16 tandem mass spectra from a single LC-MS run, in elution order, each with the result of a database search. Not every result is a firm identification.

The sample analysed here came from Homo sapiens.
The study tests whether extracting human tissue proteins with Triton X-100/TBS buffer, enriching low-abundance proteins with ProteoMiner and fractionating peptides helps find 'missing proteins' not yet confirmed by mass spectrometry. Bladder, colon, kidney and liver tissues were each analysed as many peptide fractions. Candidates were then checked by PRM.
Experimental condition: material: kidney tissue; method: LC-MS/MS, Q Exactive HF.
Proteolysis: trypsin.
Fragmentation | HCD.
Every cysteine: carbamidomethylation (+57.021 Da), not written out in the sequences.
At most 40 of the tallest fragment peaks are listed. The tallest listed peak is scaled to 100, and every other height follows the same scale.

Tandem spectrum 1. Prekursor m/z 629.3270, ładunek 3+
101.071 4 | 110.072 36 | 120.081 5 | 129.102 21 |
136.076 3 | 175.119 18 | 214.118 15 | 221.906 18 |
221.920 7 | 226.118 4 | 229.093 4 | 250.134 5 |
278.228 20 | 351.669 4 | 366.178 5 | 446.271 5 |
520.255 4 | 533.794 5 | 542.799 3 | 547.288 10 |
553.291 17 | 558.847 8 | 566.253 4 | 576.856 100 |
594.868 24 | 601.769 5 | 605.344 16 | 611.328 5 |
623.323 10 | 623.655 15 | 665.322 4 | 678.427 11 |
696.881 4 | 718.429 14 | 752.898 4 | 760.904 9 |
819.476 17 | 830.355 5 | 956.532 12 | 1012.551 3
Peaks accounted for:
  110.072 imm(H)
  175.119 y1
  819.476 y7
  553.291 y14^3
  605.344 y5
  623.655 precursor-NH3^3
  718.429 y6
  956.532 y8
  623.323 precursor-H2O^3
  760.904 y13^2
  611.328 y10^2
  366.178 b3
  533.794 y9-H2O^2
  665.322 b6
  566.253 b5
  101.071 imm(Q)
  542.799 y9^2
Peptide call: LDHEAVHQHTLTVMVR
Certainty: almost certain, 99%
From protein: Protocadherin Fat 1 (FAT1, Q14517); Taxon: Homo sapiens

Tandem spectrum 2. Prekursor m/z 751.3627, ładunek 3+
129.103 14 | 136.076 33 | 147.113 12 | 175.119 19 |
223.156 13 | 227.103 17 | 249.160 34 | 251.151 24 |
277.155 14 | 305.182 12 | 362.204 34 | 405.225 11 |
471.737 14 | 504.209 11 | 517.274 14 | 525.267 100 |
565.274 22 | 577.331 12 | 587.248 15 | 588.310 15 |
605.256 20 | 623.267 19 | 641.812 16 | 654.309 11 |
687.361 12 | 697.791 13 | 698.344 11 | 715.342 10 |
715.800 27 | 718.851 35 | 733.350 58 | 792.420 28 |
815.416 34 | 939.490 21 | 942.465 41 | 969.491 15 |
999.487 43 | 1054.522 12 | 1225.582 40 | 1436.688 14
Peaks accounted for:
  525.267 b11-NH3^2
  999.487 y10
  942.465 y9
  718.851 y14^2
  815.416 b8
  251.151 b2
  565.274 int PGPGQQ
  175.119 y1
  227.103 int PE
  641.812 y12^2
  969.491 b10
  588.310 y6
  1436.688 y14
  517.274 y5
  471.737 y9^2
  223.156 a2
  687.361 b7
  405.225 b4
Peptide call: HLPGPGQQPGPWGPEQASSPAR as its M+1 isotope
Certainty: highly likely, 90%
From protein: Tensin-2 (TNS2, Q63HR2); Taxon: Homo sapiens
Looks chimeric with: LYGNDFSQTTISR (2+, m/z 751.37): b2 277.155, y5 577.331, y7 792.420, y8 939.490, y9 1054.522, y11 1225.582

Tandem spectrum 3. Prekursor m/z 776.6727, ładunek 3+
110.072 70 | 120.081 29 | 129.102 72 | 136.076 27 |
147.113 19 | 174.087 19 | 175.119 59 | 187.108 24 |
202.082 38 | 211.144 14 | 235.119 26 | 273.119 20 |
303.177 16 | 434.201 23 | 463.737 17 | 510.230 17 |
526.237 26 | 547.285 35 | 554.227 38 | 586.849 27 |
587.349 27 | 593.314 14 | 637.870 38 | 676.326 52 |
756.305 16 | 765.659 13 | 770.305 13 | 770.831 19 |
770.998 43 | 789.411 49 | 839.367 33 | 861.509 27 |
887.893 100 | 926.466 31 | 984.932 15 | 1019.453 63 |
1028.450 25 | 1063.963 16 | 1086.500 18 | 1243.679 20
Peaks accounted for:
  887.893 y14^2
  110.072 imm(H)
  1019.453 y17-H2O^2
  175.119 y1
  676.326 y6
  789.411 y7
  770.998 precursor-NH3^3
  202.082 b2
  554.227 b6
  547.285 y5
  839.367 y13^2
  926.466 y8
  120.081 imm(F)
  526.237 a6
  235.119 int HP
  1028.450 y17^2
  434.201 y4
  273.119 b3
  770.831 y12^2
  174.087 a2
  1086.500 y9
  463.737 y8^2
  1063.963 y18^2
  984.932 y16^2
  770.305 b13^2
Peptide call: NSASGHPHCFFCHLELGSDR
Certainty: almost certain, 99%
From protein: Stonin-2 (STON2, Q8WXE9); Taxon: Homo sapiens

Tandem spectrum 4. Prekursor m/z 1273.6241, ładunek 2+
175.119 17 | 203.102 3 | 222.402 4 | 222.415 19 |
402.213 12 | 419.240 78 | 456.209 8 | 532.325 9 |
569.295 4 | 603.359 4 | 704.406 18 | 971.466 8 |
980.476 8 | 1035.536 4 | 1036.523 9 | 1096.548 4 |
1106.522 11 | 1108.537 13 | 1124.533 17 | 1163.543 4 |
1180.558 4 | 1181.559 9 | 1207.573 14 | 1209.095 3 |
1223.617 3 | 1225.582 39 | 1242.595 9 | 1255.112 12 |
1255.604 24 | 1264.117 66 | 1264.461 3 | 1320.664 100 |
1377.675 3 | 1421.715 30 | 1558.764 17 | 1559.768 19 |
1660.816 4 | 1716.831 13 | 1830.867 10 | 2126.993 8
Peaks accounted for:
  1320.664 y12
  419.240 y3
  1264.117 precursor-H2O^2
  1225.582 b12
  1421.715 y13
  1559.768 y14 iso1
  704.406 y6
  1124.533 b11
  1558.764 y14
  175.119 y1
  1207.573 b12-H2O
  1716.831 y16
  1108.537 y21^2
  402.213 y3-NH3
  1106.522 b11-H2O
  1830.867 y17
  532.325 y4
  1036.523 y19^2
  971.466 y18-NH3^2
  456.209 b5-H2O
  2126.993 b21
  1035.536 y9
  603.359 y5
  569.295 b6-H2O
  1223.617 y11
Peptide call: ESIGSLQNGTHTPSTAMETAIPFR as its M+1 isotope
Certainty: highly likely, 90%
From protein: Poly(A) RNA polymerase, mitochondrial (MTPAP, Q9NVV4); Taxon: Homo sapiens

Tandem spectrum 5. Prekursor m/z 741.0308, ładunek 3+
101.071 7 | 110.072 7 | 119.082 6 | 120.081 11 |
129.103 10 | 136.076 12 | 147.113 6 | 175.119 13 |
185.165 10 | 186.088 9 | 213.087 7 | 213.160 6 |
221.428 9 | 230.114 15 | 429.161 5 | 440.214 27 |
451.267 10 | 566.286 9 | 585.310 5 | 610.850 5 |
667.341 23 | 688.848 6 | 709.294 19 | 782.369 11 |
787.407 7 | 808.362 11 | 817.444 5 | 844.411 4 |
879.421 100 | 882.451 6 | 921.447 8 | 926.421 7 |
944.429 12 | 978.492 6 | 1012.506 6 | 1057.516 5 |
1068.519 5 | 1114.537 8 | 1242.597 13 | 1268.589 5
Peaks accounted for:
  879.421 y7
  440.214 y7^2
  667.341 y5
  230.114 b2
  175.119 y1
  1242.597 b11
  136.076 imm(Y)
  944.429 b8
  782.369 y6
  185.165 int VL-CO
  451.267 y3
  186.088 int GQ
  1114.537 b10
  101.071 imm(Q)
  213.087 b2-NH3
  926.421 b8-H2O
  110.072 imm(H)
  213.160 int VL
  978.492 y8
  1057.516 b9
  429.161 int PDTD
Peptide call: TQMPHYSVLGQVPDTDIYR as its M+1 isotope
Certainty: highly likely, 90%
From protein: Solute carrier family 26 member 6 (SLC26A6, Q9BXS9); Taxon: Homo sapiens

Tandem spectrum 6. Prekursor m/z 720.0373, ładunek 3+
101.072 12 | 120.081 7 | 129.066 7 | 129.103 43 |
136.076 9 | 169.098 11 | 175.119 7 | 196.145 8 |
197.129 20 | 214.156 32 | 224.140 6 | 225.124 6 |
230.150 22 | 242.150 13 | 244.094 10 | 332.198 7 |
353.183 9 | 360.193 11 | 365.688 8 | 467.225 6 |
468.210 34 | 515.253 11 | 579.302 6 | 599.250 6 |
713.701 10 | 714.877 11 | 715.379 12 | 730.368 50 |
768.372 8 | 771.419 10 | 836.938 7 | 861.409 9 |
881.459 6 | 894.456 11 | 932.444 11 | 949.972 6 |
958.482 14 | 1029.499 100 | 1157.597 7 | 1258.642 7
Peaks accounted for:
  1029.499 y9
  730.368 y6
  468.210 b4-NH3
  214.156 a2
  230.150 int TK
  958.482 y17^2
  242.150 b2
  101.072 a1
  715.379 y13^2 iso1
  894.456 y16^2
  515.253 y9^2
  714.877 y13^2
  169.098 int PA
  932.444 y8
  244.094 int QD
  771.419 y14^2
  713.701 precursor-H2O^3
  353.183 b3-NH3
  861.409 y7
  768.372 b7-H2O
  365.688 y6^2
  1157.597 y10
  1258.642 y11
  836.938 y15^2
  175.119 y1
  224.140 b2-H2O
  881.459 b8-H2O
  225.124 b2-NH3
  949.972 y17-NH3^2
  599.250 b5-NH3
  579.302 y10^2
  467.225 b4-H2O
Peptide call: QIQDMLGLTKPAMPMQQAR as its M+1 isotope
Certainty: highly likely, 90%
From protein: Protein transport protein Sec23B (SEC23B, Q15437); Taxon: Homo sapiens

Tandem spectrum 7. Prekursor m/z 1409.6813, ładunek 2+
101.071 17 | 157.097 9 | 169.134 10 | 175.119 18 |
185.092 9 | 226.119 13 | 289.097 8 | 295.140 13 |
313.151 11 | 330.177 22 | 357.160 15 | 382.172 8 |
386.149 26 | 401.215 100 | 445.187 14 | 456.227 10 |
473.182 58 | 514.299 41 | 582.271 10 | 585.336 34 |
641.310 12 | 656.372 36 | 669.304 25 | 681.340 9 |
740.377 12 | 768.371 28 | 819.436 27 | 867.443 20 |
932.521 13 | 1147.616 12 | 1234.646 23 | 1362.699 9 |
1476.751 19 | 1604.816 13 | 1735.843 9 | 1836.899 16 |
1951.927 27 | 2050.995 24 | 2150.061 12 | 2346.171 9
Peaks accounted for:
  401.215 y3
  473.182 b4
  514.299 y4
  656.372 y6
  585.336 y5
  768.371 b7
  819.436 y7
  1951.927 y17
  386.149 int PQC
  669.304 b6
  2050.995 y18
  1234.646 y11
  867.443 b8
  1476.751 y13
  175.119 y1
  101.071 imm(Q)
  1836.899 y16
  357.160 int CPV
  445.187 a4
  1604.816 y14
  226.119 int PQ
  932.521 y8
  295.140 b3-H2O
  2150.061 y19
  641.310 a6
  740.377 a7
  1147.616 y10
  313.151 b3
  456.227 int CPVV
  582.271 int PQCPV
  2346.171 y21
  157.097 a2
  1735.843 y15
  1362.699 y12
  185.092 b2
  681.340 int PQCPVV
  289.097 int QC
Peptide call: SPQCPVVVDTMQNQSSQLYAALPER
Certainty: almost certain, 99%
From protein: Type I iodothyronine deiodinase (DIO1, P49895); Taxon: Homo sapiens

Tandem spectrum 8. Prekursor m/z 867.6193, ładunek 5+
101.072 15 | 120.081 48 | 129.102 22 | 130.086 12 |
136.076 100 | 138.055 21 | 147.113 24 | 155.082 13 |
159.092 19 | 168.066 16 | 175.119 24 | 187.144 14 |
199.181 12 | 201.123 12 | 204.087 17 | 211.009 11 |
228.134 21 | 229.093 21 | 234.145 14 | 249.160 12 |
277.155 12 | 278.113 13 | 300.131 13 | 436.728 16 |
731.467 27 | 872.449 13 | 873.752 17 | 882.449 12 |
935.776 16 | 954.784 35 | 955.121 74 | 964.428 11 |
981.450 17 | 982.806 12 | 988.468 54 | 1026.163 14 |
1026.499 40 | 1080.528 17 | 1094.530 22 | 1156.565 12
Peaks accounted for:
  136.076 imm(Y)
  955.121 y25^3 iso1
  988.468 y26^3
  120.081 imm(F)
  1026.499 y27^3 iso1
  954.784 y25^3
  147.113 y1
  129.102 y1-H2O
  1094.530 b10
  229.093 b2
  228.134 int NI
  159.092 imm(W)
  981.450 b9
  873.752 y23^3
  935.776 y24^3
  101.072 imm(Q)
  1026.163 y27^3
  278.113 int YN
  300.131 b3
  277.155 int IY
  249.160 int IY-CO
  201.123 y4-NH3^2
  130.086 y1-NH3
  964.428 b9-NH3
Peptide call: NNAGFLSYNIYLTGWDESQANHFAVHHDEEKDVITGLK as its M+1 isotope
Certainty: highly likely, 90%
From protein: NADPH oxidase 2 (CYBB, P04839); Taxon: Homo sapiens

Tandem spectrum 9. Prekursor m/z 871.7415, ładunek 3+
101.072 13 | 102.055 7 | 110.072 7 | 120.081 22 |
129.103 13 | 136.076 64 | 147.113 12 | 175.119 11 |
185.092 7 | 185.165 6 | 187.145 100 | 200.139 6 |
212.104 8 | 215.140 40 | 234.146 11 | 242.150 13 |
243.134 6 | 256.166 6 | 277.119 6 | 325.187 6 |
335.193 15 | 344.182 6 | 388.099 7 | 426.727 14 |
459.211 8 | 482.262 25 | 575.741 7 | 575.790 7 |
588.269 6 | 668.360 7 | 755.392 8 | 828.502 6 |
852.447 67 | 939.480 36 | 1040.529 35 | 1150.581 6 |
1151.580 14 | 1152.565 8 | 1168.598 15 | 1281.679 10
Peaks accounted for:
  187.145 a2
  852.447 y8
  136.076 imm(Y)
  215.140 b2
  939.480 y9
  1040.529 y10
  482.262 y4
  120.081 imm(F)
  335.193 y3
  1151.580 y11-H2O iso1
  426.727 y8^2
  242.150 int LQ
  101.072 imm(Q)
  129.103 y1-H2O
  147.113 y1
  234.146 y2
  1281.679 y12
  755.392 y7
  459.211 b4
  185.092 int SP
  575.790 y11-H2O^2
  668.360 y6
  102.055 imm(E)
  1150.581 y11-H2O
  344.182 b3
  243.134 int IE
  277.119 int FE
  588.269 b5-H2O
Peptide call: TIEDFESMNTYLQTSPSSVFTSK as its M+1 isotope
Certainty: highly likely, 90%
From protein: Arylamine N-acetyltransferase 1 (NAT1, P18440); Taxon: Homo sapiens

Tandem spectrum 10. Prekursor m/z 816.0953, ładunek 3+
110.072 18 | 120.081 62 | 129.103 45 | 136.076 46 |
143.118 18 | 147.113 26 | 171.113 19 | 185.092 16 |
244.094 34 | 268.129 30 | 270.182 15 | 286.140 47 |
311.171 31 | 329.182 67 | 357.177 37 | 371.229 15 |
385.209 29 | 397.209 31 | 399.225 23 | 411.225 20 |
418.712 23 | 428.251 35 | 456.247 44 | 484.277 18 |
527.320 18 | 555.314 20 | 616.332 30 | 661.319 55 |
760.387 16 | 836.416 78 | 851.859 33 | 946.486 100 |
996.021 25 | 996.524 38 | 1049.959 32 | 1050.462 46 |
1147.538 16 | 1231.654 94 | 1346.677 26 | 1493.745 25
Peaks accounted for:
  946.486 y17^2
  1231.654 y11
  329.182 a4
  120.081 imm(F)
  661.319 int PSTIFD
  286.140 int N(deam)GI
  129.103 y1-H2O
  456.247 b5
  996.524 y18^2 iso1
  357.177 b4
  428.251 a5
  244.094 b3
  616.332 y11^2
  385.209 int N(deam)GIV
  147.113 y1
  1346.677 y12
  996.021 y18^2
  1493.745 y13
  399.225 int PSTI
  555.314 b6
  527.320 a6
  270.182 int GIV
Peptide call: AN(deam)GIVVPSTIFDPSELQDLSSKK
Certainty: highly likely, 90%
From protein: Organic cation/carnitine transporter 2 (SLC22A5, O76082); Taxon: Homo sapiens

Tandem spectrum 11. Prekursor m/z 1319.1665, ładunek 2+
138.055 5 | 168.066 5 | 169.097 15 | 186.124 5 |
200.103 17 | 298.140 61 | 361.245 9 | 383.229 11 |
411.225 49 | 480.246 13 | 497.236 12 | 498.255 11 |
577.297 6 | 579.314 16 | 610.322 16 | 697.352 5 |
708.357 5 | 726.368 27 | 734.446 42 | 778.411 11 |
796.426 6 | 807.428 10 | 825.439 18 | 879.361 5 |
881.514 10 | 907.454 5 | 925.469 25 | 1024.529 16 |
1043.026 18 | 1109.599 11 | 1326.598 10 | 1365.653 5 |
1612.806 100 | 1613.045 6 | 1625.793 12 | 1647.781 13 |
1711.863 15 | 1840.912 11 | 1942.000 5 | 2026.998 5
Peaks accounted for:
  1612.806 y14
  298.140 int PAE
  411.225 int PAEL
  734.446 y6
  925.469 b9
  200.103 b2
  610.322 b6
  1024.529 b10
  169.097 int PA
  1711.863 y15
  497.236 b5
  1109.599 y10
  778.411 b8-H2O
  1840.912 y16
  498.255 int PAELS
  881.514 y7
  361.245 y3
  796.426 b8
  697.352 b7
  2026.998 y18
  907.454 b9-H2O
Peptide call: AQPAELSVEVPENYGGNFPLYLTK as its M+1 isotope
Certainty: highly likely, 90%
From protein: Cadherin-16 (CDH16, O75309); Taxon: Homo sapiens

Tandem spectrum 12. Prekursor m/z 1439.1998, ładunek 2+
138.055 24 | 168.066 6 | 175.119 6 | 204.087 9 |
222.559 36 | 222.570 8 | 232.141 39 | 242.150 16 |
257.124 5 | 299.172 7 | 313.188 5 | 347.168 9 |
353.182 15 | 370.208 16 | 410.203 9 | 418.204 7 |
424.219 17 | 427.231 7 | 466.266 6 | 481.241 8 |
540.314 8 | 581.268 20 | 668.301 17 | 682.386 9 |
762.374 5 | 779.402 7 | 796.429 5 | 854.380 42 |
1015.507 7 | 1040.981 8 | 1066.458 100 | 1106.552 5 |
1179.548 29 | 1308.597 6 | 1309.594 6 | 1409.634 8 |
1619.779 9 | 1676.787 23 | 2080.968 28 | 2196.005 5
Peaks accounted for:
  1066.458 y9
  854.380 y7
  232.141 y2
  1179.548 y10
  2080.968 y19
  1676.787 y15
  581.268 y5
  668.301 y6
  370.208 b3
  242.150 b2
  353.182 b3-NH3
  682.386 b7
  410.203 b4-NH3
  347.168 y3
  1619.779 y14
  1409.634 y12
  540.314 b5
  1040.981 y19^2
  418.204 y4
  299.172 int QGL
  427.231 b4
  779.402 b8-NH3
  175.119 y1
  1309.594 y11 iso1
  1308.597 y11
  796.429 b8
  257.124 int QQ
  313.188 int GLAA
Peptide call: LQQGLAANPSGYGPLTELPDWSYADGR as its M+1 isotope
Certainty: highly likely, 90%
From protein: Large ribosomal subunit protein mL52 (MRPL52, Q86TS9); Taxon: Homo sapiens

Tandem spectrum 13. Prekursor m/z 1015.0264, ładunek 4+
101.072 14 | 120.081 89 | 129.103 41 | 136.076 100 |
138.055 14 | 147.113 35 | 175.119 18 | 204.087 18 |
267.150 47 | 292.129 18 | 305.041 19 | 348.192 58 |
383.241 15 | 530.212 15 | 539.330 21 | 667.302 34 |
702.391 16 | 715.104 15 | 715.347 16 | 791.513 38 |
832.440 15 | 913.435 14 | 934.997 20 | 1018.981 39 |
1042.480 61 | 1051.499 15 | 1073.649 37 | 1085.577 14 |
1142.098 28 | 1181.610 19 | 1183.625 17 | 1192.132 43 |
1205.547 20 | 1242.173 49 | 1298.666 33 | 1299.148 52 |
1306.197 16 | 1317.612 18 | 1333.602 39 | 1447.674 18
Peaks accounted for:
  136.076 imm(Y)
  1042.480 b9
  1192.132 y21^2
  129.103 y1-H2O
  1333.602 b11
  791.513 y7
  1073.649 y10
  147.113 y1
  667.302 b11^2
  1205.547 b10
  1183.625 y21-NH3^2
  383.241 y3
  913.435 b8
  101.072 imm(Q)
Peptide call: ALDREEQAEYQLQVTLEMQDGHVLWGPQPVLVHVK as its M+1 isotope
Certainty: highly likely, 85%
From protein: Cadherin-16 (CDH16, O75309); Taxon: Homo sapiens

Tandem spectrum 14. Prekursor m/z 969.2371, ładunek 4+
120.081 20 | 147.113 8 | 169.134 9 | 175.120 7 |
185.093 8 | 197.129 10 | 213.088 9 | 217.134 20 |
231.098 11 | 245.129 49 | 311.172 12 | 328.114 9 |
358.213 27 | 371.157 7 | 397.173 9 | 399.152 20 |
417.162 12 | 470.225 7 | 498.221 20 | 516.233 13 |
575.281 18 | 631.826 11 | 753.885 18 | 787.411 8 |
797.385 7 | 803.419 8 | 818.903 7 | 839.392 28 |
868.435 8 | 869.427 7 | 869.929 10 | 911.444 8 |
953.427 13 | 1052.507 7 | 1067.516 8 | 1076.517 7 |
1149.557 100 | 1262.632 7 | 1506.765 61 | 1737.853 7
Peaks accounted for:
  1149.557 y10
  1506.765 y13
  245.129 int PF
  839.392 y7
  358.213 int PFL
  399.152 b4-H2O
  217.134 int PF-CO
  498.221 b5-H2O
  120.081 imm(F)
  753.885 y13^2
  575.281 y10^2
  953.427 y8
  516.233 b5
  311.172 int PVN
  417.162 b4
  231.098 b2
  631.826 y11^2
  869.929 b16^2 iso1
  197.129 int VP
  328.114 b3-H2O
  169.134 int VP-CO
  213.088 b2-H2O
  911.444 b17-NH3^2
  803.419 y14^2
  1737.853 b16
  1076.517 b20-H2O^2
  797.385 b7-H2O
  869.427 b16^2
  1052.507 y9
  1262.632 y11
  175.120 y1
Peptide call: ETDAVWLATQN(deam)HSALVTETTVVPFLPVNPEYSSTR
Certainty: about even, 45%
Lower-ranked matches: ETDAVWLATQ(deam)NHSALVTETTVVPFLPVNPEYSSTR (less likely, 35%)
From protein: ARF GTPase-activating protein GIT2 (GIT2, Q14161); Taxon: Homo sapiens

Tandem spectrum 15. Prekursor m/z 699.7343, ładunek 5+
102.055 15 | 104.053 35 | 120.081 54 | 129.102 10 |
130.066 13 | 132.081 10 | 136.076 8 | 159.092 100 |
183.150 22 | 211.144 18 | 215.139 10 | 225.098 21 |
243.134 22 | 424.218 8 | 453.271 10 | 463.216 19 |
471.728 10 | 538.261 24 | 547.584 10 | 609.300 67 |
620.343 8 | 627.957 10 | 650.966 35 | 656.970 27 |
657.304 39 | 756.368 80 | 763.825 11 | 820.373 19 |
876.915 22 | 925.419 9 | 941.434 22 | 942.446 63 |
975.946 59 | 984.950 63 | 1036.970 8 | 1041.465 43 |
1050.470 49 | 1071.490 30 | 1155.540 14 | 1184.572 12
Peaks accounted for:
  159.092 imm(W)
  756.368 y6
  609.300 y5
  942.446 y7
  984.950 b17^2
  975.946 b17-H2O^2
  120.081 imm(F)
  1050.470 b18^2
  1041.465 b18-H2O^2
  657.304 b17^3 iso1
  104.053 imm(M)
  1071.490 y8
  656.970 b17^3
  538.261 y4
  876.915 b15^2
  183.150 int PL-CO
  941.434 b16^2
  243.134 int EL
  225.098 b2
  463.216 y7-NH3^2
  820.373 b14^2
  211.144 int PL
  102.055 imm(E)
  1155.540 b20^2
  1184.572 y9
  763.825 b13^2
  471.728 y7^2
  215.139 int EL-CO
  453.271 int PLLE
  129.102 y1-H2O
  627.957 b16^3
  925.419 y7-NH3
  424.218 y3
  136.076 imm(Y)
Peptide call: SHFTDKETGQEHELIESMPLLEWFANNYK as its M+1 isotope
Certainty: highly likely, 90%
From protein: Eukaryotic peptide chain release factor subunit 1 (ETF1, P62495); Taxon: Homo sapiens

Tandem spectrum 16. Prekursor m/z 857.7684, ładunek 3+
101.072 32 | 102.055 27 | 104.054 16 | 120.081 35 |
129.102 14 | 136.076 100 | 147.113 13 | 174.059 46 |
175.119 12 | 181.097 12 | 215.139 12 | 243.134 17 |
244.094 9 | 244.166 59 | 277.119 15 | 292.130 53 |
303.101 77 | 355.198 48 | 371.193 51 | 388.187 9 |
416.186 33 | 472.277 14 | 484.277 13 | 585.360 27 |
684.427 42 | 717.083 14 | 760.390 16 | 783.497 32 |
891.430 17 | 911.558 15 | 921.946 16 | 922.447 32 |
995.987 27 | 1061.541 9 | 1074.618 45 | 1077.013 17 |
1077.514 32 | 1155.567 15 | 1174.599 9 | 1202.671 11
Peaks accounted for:
  136.076 imm(Y)
  244.166 y2
  292.130 int QY
  371.193 b3
  355.198 y3-H2O
  1074.618 y9
  684.427 y6
  120.081 imm(F)
  783.497 y7
  101.072 imm(Q)
  585.360 y5
  102.055 imm(E)
  891.430 b7
  243.134 b2
  104.054 imm(M)
  760.390 b6
  911.558 y8
  277.119 int FE
  129.102 y1-H2O
  472.277 y4
  484.277 b4
  147.113 y1
  215.139 a2
  1202.671 y10
  244.094 int DQ
Peptide call: LEQLFEMADQYQYQVVLVEPK as its M+1 isotope
Certainty: highly likely, 90%
From protein: 2',3'-cyclic-nucleotide 3'-phosphodiesterase (CNP, P09543); Taxon: Homo sapiens